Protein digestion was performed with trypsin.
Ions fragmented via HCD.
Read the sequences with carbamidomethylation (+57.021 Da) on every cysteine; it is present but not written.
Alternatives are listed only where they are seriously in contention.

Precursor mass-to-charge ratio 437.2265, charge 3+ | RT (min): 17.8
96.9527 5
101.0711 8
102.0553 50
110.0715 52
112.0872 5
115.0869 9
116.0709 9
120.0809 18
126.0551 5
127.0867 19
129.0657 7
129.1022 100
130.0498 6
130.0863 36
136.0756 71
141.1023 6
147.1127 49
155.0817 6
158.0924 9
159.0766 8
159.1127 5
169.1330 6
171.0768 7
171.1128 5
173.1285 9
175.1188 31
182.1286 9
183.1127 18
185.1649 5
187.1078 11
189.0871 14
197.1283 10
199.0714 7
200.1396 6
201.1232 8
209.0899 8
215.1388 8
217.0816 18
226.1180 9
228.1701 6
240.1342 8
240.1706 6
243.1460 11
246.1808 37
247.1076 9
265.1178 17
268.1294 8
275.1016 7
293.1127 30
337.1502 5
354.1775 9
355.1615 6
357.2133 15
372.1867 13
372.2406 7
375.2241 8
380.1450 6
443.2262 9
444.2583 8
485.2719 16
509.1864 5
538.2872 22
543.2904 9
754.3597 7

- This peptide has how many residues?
  Residues: 11.

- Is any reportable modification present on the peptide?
  Modifications to report: none.

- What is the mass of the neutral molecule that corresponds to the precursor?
  The value is 1308.658 Da, the product of (m/z − 1.00728) and 3.

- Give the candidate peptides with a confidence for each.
  NKELASEYEVK
Confidence: 0.99
Lower-ranked matches: n/a

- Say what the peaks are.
  - 147.1127: y1
- 246.1808: y2
- 375.2241: y3
- 538.2872: y4
- 754.3597: y6
- 243.1460: b2
- 372.1867: b3
- 485.2719: b4
- 129.1022: y1-H2O
- 130.0863: y1-NH3
- 228.1701: y2-H2O
- 357.2133: y3-H2O
- 226.1180: b2-NH3
- 354.1775: b3-H2O
- 355.1615: b3-NH3
- 380.1450: internal-SEY
- 509.1864: internal-SEYE
- 102.0553: immonium E
- 136.0756: immonium Y

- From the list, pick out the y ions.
  y1, y2, y3, y4 and y6.

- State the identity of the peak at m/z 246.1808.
  m/z 246.1808: y2, the last 2 residues (VK), charge 1+.